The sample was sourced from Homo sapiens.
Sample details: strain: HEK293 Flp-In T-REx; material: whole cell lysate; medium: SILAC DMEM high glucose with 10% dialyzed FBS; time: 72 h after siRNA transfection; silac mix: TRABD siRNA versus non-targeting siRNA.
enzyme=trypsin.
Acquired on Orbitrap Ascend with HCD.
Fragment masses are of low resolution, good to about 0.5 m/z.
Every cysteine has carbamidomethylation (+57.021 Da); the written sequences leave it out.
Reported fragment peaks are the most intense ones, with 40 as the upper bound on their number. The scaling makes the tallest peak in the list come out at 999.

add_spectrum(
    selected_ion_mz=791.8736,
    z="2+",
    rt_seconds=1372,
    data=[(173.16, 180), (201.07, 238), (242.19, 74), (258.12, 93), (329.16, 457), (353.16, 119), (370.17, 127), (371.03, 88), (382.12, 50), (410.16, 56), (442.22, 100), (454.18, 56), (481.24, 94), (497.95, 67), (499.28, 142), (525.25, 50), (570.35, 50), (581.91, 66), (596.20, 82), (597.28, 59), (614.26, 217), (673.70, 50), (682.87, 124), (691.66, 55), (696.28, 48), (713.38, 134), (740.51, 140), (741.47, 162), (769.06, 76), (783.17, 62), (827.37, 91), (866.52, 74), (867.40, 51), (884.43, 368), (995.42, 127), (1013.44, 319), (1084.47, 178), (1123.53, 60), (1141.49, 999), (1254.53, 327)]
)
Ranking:
#1 AEQLGAEGNVDESQK(+8) (prob. 0.99)
Formula: C57[13C]6H103N17[15N]2O28
Precursor mass error: -2.2 ppm
Share of listed intensity explained: 79%
Backbone bonds with an ion: 9 of 14
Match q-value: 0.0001
Organism: Homo sapiens
Fragment ions: 173.16 a2; 201.07 b2; 329.16 b3; 353.16 y3-NH3; 370.17 y3; 442.22 b4; 481.24 b5-H2O or y4-H2O; 499.28 y4 or b5; 570.35 b6; 596.20 y5-H2O; 614.26 y5; 682.87 y13-H2O 2+; 696.28 y6-NH3; 713.38 y6; 827.37 y7; 866.52 y8-H2O; 884.43 y8; 995.42 y9-H2O; 1013.44 y9; 1084.47 y10 or b11; 1123.53 y11-H2O; 1141.49 y11; 1254.53 y12